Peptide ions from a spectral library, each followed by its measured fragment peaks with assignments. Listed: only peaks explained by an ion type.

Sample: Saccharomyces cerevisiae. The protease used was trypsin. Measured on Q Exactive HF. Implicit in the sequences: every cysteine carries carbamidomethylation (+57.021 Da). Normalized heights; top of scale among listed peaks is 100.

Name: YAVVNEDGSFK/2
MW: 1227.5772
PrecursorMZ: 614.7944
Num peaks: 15
102.0554 5 imm. E
120.0810 36 imm. F
129.1023 40 y1-H2O
136.0757 100 imm. Y
147.1126 30 y1
207.1126 72 a2
235.1077 69 b2
294.1811 11 y2
334.1766 6 b3
438.2340 21 y4
553.2621 10 y5
682.3023 6 y6
779.3202 5 y7-NH3
796.3458 19 y7
895.4170 11 y8
How sure: very high, 99%